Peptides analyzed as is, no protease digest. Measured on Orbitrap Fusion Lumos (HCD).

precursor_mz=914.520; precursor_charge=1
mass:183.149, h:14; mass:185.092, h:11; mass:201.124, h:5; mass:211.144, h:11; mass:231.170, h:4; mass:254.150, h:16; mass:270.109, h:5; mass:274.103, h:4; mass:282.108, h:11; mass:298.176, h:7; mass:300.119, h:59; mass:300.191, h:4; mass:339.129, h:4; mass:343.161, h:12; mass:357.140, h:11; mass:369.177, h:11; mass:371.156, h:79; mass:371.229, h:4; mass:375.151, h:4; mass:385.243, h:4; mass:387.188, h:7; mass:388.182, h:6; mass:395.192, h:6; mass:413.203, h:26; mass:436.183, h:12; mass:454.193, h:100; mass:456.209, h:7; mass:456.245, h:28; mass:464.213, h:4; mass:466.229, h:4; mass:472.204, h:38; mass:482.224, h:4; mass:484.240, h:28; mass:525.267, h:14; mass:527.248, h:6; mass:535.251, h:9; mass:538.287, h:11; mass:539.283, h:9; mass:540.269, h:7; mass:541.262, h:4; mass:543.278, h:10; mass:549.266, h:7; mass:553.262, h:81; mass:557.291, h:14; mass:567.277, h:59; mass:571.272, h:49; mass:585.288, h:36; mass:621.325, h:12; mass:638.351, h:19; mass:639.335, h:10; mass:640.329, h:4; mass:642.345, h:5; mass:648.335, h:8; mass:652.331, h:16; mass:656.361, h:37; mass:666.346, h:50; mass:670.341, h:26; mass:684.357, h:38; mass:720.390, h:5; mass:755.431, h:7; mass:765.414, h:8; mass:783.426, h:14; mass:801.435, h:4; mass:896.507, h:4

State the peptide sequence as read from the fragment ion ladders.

Precursor at m/z 914.520 and 1+, hence neutral mass 913.513 Da.

b fragments, read from the N-terminus, starting with one proton (1.007):
b2 211.144: +210.137 = a mass that would fit L/I + P
b3 298.176: +87.032 = S
b4 413.203: +115.027 = D
b5 484.240: +71.037 = A
b6 585.288: +101.048 = T
b7 684.357: +99.069 = V
b8 783.426: +99.069 = V
From the last b ion up to MH+ less water: 113.08 = L/I

Result: {210.137}SDATVVL, incomplete where a mass is shown. Leu and Ile weigh the same, so both are written L.

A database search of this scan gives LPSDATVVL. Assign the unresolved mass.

LP accounts for the 210.137 gap (calc. 210.137).
The peptide's calculated mass is 913.512 Da.

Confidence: very high, 99%
Assignments:
m/z 183.15: a2
m/z 211.14: b2
m/z 231.17: y2
m/z 274.10: internal-SDA
m/z 282.11: internal-PSD-H2O
m/z 298.18: b3
m/z 300.12: internal-PSD
m/z 300.19: internal-TVV
m/z 371.16: internal-PSDA
m/z 371.23: internal-ATVV
m/z 375.15: internal-SDAT
m/z 387.19: internal-DATV
m/z 395.19: b4-H2O
m/z 413.20: b4
m/z 456.25: a5
m/z 466.23: b5-H2O
m/z 472.20: internal-PSDAT
m/z 484.24: b5
m/z 557.29: a6
m/z 567.28: b6-H2O
m/z 571.27: internal-PSDATV
m/z 585.29: b6
m/z 656.36: a7
m/z 666.35: b7-H2O
m/z 684.36: b7
m/z 755.43: a8
m/z 765.41: b8-H2O
m/z 783.43: b8
m/z 801.44: y8
m/z 896.51: precursor-H2O